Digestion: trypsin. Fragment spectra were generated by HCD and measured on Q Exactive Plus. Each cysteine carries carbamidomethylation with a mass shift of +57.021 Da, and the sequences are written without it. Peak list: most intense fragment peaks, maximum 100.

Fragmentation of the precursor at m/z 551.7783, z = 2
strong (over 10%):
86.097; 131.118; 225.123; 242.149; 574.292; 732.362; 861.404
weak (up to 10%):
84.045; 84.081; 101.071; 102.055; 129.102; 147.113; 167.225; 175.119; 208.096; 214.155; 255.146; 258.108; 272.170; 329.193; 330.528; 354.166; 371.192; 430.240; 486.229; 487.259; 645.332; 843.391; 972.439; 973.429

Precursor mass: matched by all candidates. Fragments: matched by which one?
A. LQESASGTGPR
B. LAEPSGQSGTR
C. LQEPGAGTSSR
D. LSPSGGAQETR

Option A.

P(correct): 0.99
Peak identities: 84.045 [immonium E-18], 86.097 [immonium L/I], 101.071 [immonium Q], 102.055 [immonium E], 175.119 [y1], 214.155 [a2], 225.123 [b2-17], 242.149 [b2], 255.146 [y2-17], 258.108 [int(QE)], 272.170 [y2], 329.193 [y3], 354.166 [b3-17], 371.192 [b3], 430.240 [y4], 486.229 [y10-18^2], 487.259 [y5], 574.292 [y6], 645.332 [y7], 732.362 [y8], 843.391 [y9-18], 861.404 [y9], 972.439 [y10-17]